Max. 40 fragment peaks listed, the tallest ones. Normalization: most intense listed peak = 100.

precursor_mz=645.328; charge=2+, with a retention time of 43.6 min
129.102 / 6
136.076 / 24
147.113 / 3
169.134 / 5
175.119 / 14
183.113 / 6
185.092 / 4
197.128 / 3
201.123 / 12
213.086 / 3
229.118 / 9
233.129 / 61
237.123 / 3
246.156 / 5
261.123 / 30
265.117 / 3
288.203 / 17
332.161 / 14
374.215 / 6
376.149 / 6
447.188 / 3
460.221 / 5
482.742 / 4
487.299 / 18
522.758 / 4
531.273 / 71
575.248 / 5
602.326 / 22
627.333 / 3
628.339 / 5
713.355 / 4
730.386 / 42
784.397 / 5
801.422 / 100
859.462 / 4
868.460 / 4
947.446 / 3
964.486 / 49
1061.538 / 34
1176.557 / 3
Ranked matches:
1) LDPYAQDLQAR	0.99
Mods: none | Elemental formula: C56H88N16O19 | Calculated mass: 1288.6412 Da | Explained intensity: 90% | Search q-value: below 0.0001 | Protein match: Apolipoprotein A-IV (A0A8C4DD04) | Location: 264-274 | Species: Dicentrarchus labrax
Matched peaks: immonium Y (136.08) | y1 (175.12) | internal DP-28 (185.09) | a2 (201.12) | internal DP (213.09) | b2 (229.12) | internal PY-28 (233.13) | y2 (246.16) | internal PY (261.12) | internal PYA (332.16) | y3 (374.22) | internal DPY (376.15) | internal DPYA (447.19) | internal PYAQ (460.22) | y8^2 (482.74) | y4 (487.30) | y9-17^2 (522.76) | y9^2 (531.27) | internal PYAQD (575.25) | y5 (602.33) | y6-17 (713.36) | y6 (730.39) | y7-17 (784.40) | y7 (801.42) | y8 (964.49) | y9 (1061.54) | y10 (1176.56)

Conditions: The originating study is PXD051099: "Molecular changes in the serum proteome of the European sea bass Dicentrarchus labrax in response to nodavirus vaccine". This sample is of Dicentrarchus labrax origin. Experimental condition: material: blood serum. Enzyme: trypsin. Spectrometer: Orbitrap Exploris 480.